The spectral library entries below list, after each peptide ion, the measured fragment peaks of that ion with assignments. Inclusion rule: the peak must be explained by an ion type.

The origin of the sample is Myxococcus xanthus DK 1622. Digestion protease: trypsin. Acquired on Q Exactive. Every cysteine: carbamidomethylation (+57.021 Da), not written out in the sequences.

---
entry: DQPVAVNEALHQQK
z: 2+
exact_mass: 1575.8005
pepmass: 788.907
msms:
- [110.072, 132, "imm. H"]
- [129.103, 180, "y1-H2O"]
- [130.087, 44, "y1-NH3"]
- [147.113, 156, "y1"]
- [169.133, 668, "int. PV-CO"]
- [171.112, 42, "int. VA"]
- [197.129, 428, "int. PV"]
- [216.098, 66, "a2"]
- [226.083, 74, "b2-H2O"]
- [227.067, 222, "b2-NH3"]
- [244.093, 793, "b2"]
- [258.147, 42, "y2-NH3"]
- [268.165, 500, "int. PVA"]
- [341.147, 180, "b3"]
- [367.238, 163, "int. PVAV"]
- [385.219, 68, "y3-H2O"]
- [386.204, 46, "y3-NH3"]
- [403.231, 112, "y3"]
- [440.217, 180, "b4"]
- [484.251, 42, "y8^2"]
- [511.253, 143, "b5"]
- [540.289, 320, "y4"]
- [569.306, 204, "y10^2"]
- [610.323, 123, "b6"]
- [653.369, 126, "y5"]
- [658.855, 53, "y12-NH3^2"]
- [667.364, 999, "y12^2"]
- [722.397, 49, "y13-H2O^2"]
- [722.893, 51, "y13-NH3^2"]
- [724.413, 183, "y6"]
- [853.444, 69, "y7"]
- [967.493, 465, "y8"]
- [1066.572, 408, "y9"]
- [1120.592, 70, "y10-NH3"]
- [1137.601, 698, "y10"]
- [1236.679, 129, "y11"]
- [1333.724, 468, "y12"]
Assignment confidence: 99%

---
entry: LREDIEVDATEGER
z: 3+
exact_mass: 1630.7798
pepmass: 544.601
msms:
- [145.097, 33, "int. AT-CO"]
- [158.093, 79, "y1-NH3"]
- [159.076, 97, "int. DA-CO"]
- [173.092, 42, "int. AT"]
- [175.119, 344, "y1"]
- [187.072, 72, "int. DA"]
- [187.108, 100, "int. VD-CO"]
- [201.124, 75, "int. DI-CO"]
- [203.103, 39, "int. TE-CO"]
- [215.103, 205, "int. VD"]
- [229.118, 42, "int. DI"]
- [231.098, 38, "int. TE"]
- [253.166, 53, "b2-NH3"]
- [257.634, 44, "b4^2"]
- [270.109, 42, "int. DAT-H2O"]
- [287.134, 41, "y2-NH3"]
- [288.117, 35, "int. DAT"]
- [296.140, 32, "y5^2"]
- [344.154, 49, "y3-NH3"]
- [361.183, 428, "y3"]
- [378.700, 34, "b6^2"]
- [380.163, 34, "y7-H2O^2"]
- [399.231, 56, "b3"]
- [472.215, 49, "y4-H2O"]
- [490.226, 351, "y4"]
- [514.262, 553, "b4"]
- [591.274, 450, "y5"]
- [627.341, 357, "b5"]
- [644.301, 112, "y6-H2O"]
- [662.311, 387, "y6"]
- [728.394, 172, "a6"]
- [756.389, 999, "b6"]
- [759.325, 116, "y7-H2O"]
- [777.338, 539, "y7"]
- [827.464, 44, "a7"]
- [855.457, 96, "b7"]
- [876.405, 125, "y8"]
- [970.483, 237, "b8"]
- [1041.523, 44, "b9"]
Assignment confidence: 99%

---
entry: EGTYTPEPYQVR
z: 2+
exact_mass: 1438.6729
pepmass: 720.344
msms:
- [101.072, 24, "imm. Q"]
- [136.076, 367, "imm. Y"]
- [159.076, 31, "a2"]
- [175.119, 102, "y1"]
- [187.071, 41, "b2"]
- [227.102, 30, "int. PE"]
- [237.122, 70, "int. TY-CO"]
- [247.109, 30, "int. TY-H2O"]
- [265.118, 76, "int. TY"]
- [270.107, 116, "b3-H2O"]
- [288.119, 105, "b3"]
- [495.259, 27, "y8^2"]
- [534.218, 78, "b5-H2O"]
- [662.361, 320, "y5"]
- [871.435, 29, "y7-NH3"]
- [888.456, 999, "y7"]
- [989.506, 161, "y8"]
Assignment confidence: 99%